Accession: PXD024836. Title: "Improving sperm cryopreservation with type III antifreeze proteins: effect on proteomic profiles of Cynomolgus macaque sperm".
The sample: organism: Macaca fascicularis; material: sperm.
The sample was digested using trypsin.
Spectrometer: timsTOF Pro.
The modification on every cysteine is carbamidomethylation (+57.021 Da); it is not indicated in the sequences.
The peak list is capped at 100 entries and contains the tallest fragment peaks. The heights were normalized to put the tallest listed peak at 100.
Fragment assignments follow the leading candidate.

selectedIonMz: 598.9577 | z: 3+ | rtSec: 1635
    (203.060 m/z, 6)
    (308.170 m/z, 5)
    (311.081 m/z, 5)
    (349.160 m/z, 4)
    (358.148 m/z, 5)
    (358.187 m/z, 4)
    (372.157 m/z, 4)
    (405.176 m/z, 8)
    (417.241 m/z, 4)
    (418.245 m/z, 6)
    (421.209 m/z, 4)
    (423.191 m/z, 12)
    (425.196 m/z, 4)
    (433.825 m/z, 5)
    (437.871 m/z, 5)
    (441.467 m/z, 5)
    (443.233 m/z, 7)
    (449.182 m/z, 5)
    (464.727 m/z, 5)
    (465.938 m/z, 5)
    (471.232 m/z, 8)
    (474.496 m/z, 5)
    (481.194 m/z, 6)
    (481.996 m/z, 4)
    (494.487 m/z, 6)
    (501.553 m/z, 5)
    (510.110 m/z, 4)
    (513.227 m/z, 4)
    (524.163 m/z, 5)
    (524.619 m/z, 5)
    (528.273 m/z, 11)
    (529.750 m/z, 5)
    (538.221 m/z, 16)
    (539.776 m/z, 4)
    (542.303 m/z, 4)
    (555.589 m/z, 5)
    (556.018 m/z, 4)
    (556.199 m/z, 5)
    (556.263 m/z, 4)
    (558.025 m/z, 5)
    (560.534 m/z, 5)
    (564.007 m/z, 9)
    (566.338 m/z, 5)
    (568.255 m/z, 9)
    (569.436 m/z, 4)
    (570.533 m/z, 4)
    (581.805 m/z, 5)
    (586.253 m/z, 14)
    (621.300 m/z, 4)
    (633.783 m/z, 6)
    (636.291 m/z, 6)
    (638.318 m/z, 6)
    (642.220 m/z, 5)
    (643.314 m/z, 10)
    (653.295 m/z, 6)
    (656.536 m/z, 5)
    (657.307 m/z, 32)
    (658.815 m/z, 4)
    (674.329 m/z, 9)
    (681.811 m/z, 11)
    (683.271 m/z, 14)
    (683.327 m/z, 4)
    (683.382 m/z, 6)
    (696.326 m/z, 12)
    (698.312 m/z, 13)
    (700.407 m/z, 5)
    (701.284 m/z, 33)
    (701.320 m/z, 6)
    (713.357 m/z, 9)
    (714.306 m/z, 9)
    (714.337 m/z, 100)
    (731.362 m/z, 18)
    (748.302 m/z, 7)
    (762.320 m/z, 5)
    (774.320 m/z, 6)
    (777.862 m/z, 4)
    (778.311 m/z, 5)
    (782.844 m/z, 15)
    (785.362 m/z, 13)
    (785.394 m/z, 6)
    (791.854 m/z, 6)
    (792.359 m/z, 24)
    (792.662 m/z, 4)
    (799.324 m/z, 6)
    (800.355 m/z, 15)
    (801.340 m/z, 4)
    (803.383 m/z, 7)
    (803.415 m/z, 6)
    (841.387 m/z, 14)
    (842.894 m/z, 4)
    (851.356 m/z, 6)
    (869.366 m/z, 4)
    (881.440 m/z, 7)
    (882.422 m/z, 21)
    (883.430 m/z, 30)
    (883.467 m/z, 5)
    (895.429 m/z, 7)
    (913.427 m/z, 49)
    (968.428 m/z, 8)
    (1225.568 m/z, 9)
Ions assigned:
mz,ion
714.337,y6
913.427,b8
657.307,y5
882.422,y8
782.844,y14-H2O²⁺
841.387,y15²⁺
785.362,y7
696.326,y6-H2O
681.811,y12²⁺
528.273,y4-H2O
1225.568,y11
471.232,YGHL internal
895.429,b8-H2O
791.854,y14²⁺
701.320,y13-H2O²⁺
683.382,b6
358.148,YGH internal
308.170,GHL internal
349.160,y6-NH3²⁺
417.241,y3
Top candidate: IVYGHLDDPAGQ[-17.0265]EIER [moderate]